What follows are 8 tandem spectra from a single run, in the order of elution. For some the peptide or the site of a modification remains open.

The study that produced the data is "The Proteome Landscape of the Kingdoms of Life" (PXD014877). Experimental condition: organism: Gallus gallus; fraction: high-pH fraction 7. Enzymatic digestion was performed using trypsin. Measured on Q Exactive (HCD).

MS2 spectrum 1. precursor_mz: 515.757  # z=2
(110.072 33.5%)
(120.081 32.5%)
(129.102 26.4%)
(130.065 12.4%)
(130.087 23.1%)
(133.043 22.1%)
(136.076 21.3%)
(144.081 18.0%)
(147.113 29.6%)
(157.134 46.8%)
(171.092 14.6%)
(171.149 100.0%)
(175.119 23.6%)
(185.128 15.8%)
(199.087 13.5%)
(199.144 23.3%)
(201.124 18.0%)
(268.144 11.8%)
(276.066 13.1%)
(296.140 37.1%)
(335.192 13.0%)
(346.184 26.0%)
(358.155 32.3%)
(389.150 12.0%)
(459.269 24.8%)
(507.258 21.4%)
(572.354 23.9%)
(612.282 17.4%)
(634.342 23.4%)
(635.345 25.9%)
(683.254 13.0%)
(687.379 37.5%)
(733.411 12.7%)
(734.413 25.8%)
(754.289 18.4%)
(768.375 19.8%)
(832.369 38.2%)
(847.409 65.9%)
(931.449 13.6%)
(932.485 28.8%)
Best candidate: VVDLM[+15.9949]VHMA
Match probability: 50%
Peak labels: 110.072 (immonium H), 171.149 (a2), 199.144 (b2), 358.155 (y3), 768.375 (y7-CH4SO), 832.369 (y7), 931.449 (y8)

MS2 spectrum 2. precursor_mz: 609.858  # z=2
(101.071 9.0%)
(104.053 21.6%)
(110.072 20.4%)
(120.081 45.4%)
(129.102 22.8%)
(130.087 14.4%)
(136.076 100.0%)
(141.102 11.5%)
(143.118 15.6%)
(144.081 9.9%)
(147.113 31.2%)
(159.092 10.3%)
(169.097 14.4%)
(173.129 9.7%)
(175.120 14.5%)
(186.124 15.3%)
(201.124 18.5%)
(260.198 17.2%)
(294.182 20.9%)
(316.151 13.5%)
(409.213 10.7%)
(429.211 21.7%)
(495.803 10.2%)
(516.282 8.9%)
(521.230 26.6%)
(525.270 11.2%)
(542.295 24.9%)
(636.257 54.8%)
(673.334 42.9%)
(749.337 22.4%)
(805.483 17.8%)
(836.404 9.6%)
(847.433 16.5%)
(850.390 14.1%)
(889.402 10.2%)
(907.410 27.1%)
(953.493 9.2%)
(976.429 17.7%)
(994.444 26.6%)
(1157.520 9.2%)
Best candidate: VEK[+57.0215]FGDLILK
Match probability: 40%
Peak labels: 120.081 (immonium F), 129.102 (y1-H2O), 130.087 (y1-NH3), 147.113 (y1), 201.124 (a2), 260.198 (y2), 495.803 (y8^2+), 805.483 (y7)

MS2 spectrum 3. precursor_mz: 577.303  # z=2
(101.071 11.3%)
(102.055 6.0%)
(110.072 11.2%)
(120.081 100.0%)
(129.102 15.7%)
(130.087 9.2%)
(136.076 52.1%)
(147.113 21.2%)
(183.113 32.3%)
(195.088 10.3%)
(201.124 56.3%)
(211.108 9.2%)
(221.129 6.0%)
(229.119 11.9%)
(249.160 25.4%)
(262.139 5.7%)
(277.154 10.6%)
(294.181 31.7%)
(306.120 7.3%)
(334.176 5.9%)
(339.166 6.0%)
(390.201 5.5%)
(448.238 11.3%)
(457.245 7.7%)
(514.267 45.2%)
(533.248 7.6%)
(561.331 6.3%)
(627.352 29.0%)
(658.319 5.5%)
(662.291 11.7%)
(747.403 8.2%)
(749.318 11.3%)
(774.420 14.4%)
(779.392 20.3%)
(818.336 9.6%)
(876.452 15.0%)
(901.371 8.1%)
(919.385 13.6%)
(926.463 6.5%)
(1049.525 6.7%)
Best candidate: LYEWISVDK picked at isotope +1
Match probability: 99%
Formula: C55H81N11O16 | Monoisotopic mass: 1151.5863 Da | Share of listed intensity explained: 27% | Cleavages seen: 6 of 8
Peak labels: 102.055 (immonium E), 129.102 (y1-H2O), 130.087 (y1-NH3), 136.076 (immonium Y), 147.113 (y1), 249.160 (a2), 262.139 (y2), 277.154 (b2), 448.238 (y4), 561.331 (y5), 747.403 (y6), 876.452 (y7)

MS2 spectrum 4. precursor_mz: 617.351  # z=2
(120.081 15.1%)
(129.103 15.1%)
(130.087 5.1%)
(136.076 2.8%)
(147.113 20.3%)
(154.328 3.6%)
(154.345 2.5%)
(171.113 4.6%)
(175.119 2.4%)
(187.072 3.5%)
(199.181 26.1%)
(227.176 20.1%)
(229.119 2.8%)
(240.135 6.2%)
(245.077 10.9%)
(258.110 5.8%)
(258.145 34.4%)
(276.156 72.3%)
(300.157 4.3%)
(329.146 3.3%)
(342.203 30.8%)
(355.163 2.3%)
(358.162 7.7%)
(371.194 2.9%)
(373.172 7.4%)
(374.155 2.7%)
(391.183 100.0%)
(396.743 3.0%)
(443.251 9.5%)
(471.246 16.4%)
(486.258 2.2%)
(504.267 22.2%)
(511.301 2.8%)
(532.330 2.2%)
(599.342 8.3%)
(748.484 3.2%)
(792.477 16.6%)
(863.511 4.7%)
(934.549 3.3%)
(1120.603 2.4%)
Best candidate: LGEAAPALHLNK
Match probability: 90%
Formula: C55H92N16O16 | Monoisotopic mass: 1232.6877 Da | Share of listed intensity explained: 17% | Cleavages seen: 7 of 11 | Source protein: Arf-GAP domain and FG repeat-containing protein 1 (AGFG1, A0A1D5P882) | Specificity: one end was not made by the enzyme
Peak labels: 129.103 (y1-H2O), 130.087 (y1-NH3), 147.113 (y1), 171.113 (b2), 300.157 (b3), 371.194 (b4), 396.743 (y7^2+), 511.301 (y4), 792.477 (y7), 863.511 (y8), 934.549 (y9), 1120.603 (y11)

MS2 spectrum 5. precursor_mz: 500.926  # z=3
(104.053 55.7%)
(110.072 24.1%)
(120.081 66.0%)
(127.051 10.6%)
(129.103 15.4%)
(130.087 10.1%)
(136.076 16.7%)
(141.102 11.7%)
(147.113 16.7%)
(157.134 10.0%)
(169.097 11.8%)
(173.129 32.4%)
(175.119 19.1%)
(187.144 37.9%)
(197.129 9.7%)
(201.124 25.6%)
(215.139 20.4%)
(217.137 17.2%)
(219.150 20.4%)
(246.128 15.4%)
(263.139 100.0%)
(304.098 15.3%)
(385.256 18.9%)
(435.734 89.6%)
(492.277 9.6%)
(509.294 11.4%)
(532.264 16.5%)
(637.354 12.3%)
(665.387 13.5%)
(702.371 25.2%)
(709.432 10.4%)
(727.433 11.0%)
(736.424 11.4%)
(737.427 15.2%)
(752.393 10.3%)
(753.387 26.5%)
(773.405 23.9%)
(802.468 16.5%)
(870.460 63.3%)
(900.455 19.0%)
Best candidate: GDMITLPAGIYH[+57.0215]R
Match probability: 75%
Peak labels: 104.053 (immonium M), 110.072 (immonium H), 136.076 (immonium Y), 175.119 (y1), 304.098 (b3), 435.734 (y7^2+), 492.277 (y8^2+), 532.264 (y3), 702.371 (y5), 773.405 (y6), 870.460 (y7)

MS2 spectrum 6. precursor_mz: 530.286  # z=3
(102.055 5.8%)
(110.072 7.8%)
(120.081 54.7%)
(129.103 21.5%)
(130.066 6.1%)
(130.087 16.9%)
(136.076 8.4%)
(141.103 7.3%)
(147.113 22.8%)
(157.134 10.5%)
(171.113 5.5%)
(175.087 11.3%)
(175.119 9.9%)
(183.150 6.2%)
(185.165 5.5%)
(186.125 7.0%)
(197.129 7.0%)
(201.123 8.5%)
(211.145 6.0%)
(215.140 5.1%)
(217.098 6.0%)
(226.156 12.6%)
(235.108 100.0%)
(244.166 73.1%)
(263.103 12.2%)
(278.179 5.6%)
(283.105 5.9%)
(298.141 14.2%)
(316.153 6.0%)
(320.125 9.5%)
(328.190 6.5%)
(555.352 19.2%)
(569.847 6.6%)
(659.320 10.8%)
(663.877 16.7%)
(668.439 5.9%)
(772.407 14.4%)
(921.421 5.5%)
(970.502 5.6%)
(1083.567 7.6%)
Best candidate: DFGMADK[+57.0215]VLPTIPK
Match probability: 70%
Peak labels: 120.081 (immonium F), 129.103 (y1-H2O), 130.087 (y1-NH3), 147.113 (y1), 183.150 (int. LP-CO), 197.129 (int. TI-H2O), 211.145 (int. LP), 215.140 (int. TI), 226.156 (y2-H2O), 235.108 (a2), 244.166 (y2), 263.103 (b2), 278.179 (y5^2+), 320.125 (b3), 555.352 (y5), 569.847 (y10^2+), 663.877 (y12^2+), 668.439 (y6), 921.421 (b8)

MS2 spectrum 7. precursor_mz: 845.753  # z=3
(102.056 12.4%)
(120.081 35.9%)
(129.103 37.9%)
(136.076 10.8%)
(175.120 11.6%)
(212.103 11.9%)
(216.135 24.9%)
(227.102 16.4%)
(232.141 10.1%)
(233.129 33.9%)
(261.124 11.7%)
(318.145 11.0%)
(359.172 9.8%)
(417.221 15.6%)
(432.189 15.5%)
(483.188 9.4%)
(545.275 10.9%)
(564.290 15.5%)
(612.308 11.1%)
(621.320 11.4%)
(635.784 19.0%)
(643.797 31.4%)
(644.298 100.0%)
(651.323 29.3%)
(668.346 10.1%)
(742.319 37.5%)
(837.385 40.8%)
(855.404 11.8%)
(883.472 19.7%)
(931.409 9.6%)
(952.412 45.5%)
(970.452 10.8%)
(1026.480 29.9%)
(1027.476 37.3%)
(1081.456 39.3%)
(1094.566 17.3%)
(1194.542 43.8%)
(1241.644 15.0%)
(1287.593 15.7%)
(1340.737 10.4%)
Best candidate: SKPPVC[+57.0215]TLPNFVLEDGESFGQGR picked at isotope +1
Match probability: 99%
Formula: C111H172N30O36S | Monoisotopic mass: 2533.2271 Da | Share of listed intensity explained: 47% | Cleavages seen: 13 of 22 | Source protein: TBC domain-containing protein kinase-like protein (TBCK, Q5F361)
Peak labels: 102.056 (immonium E), 120.081 (immonium F), 175.120 (y1), 212.103 (int. PN), 216.135 (b2), 232.141 (y2), 359.172 (int. PNF), 417.221 (y4), 564.290 (y5), 621.320 (b11^2+), 651.323 (y6), 668.346 (int. PPVC[+57.0215]TL), 837.385 (y8), 883.472 (b8), 952.412 (y9), 1081.456 (y10), 1094.566 (b10), 1194.542 (y11), 1241.644 (b11)

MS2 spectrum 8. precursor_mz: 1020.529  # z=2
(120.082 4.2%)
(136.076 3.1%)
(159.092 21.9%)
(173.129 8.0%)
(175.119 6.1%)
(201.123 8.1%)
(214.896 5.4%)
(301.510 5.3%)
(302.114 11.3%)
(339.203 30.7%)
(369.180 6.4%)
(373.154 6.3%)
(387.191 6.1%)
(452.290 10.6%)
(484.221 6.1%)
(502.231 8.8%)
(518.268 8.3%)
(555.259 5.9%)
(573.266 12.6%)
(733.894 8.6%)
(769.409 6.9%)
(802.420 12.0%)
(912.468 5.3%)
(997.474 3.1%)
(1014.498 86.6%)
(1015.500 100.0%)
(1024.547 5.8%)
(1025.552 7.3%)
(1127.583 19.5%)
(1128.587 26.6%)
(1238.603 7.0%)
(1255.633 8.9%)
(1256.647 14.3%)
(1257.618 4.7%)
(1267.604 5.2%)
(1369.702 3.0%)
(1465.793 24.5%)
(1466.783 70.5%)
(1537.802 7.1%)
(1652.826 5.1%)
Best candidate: SLWDAPLQIPDNAVNTQR picked at isotope +2
Match probability: 95%
Formula: C89H140N26O29 | Monoisotopic mass: 2037.0280 Da | Share of listed intensity explained: 71% | Cleavages seen: 9 of 17 | Source protein: Microtubule associated protein 1A (MAP1A, A0A8V0X6D0)
Peak labels: 159.092 (immonium W), 173.129 (a2), 175.119 (y1), 201.123 (b2), 302.114 (int. WD), 339.203 (int. PLQ), 452.290 (int. PLQI), 484.221 (b4-H2O), 502.231 (b4), 518.268 (y4), 555.259 (b5-H2O), 573.266 (b5), 802.420 (y7), 997.474 (y9-NH3), 1014.498 (y9), 1015.500 (y9 isotope), 1024.547 (b9), 1025.552 (b9 isotope), 1127.583 (y10), 1128.587 (y10 isotope), 1238.603 (y11-NH3), 1255.633 (y11), 1256.647 (y11 isotope)